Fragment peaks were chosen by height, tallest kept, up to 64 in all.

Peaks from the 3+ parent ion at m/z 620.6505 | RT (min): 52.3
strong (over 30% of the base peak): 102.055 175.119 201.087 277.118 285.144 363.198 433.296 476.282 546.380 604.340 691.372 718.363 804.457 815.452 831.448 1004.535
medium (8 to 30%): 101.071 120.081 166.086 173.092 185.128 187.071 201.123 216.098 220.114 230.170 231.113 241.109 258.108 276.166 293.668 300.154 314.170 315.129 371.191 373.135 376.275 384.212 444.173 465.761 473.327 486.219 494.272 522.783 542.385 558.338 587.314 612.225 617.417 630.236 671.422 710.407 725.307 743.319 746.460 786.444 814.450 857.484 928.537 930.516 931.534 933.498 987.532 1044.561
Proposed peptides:
- AGEDAGELIAELSQISTR (prob. 0.99)
Modifications: none | Molecular formula: C77H130N22O31 | Explained intensity: 45% | Source protein: Serine--tRNA ligase (serS, A0A6P1ZL60) | Protein positions: 65-82 | Protein's organism: Oceanidesulfovibrio marinus
What each peak is: 101.07 is a2 | 102.06 is immonium E | 175.12 is y1 | 258.11 is b3 | 276.17 is y2 | 293.67 is y5-H2O++ | 300.15 is internal GEL | 314.17 is internal IAE | 363.20 is y3 | 371.19 is internal AGEL | 373.14 is b4 | 444.17 is b5 | 476.28 is y4 | 587.31 is y5-NH3 | 604.34 is y5 | 612.23 is b7-H2O | 630.24 is b7 | 691.37 is y6 | 725.31 is b8-H2O | 743.32 is b8 | 786.44 is y7-H2O | 804.46 is y7 | 933.50 is y8 | 1004.54 is y9

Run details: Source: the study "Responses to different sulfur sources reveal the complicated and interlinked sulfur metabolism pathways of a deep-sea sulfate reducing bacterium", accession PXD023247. Sample origin: Oceanidesulfovibrio marinus. Sample details: run type: fraction series; strain: CS1; material: cells. The protease here was trypsin. Instrument: Q Exactive Plus (fragmentation by HCD).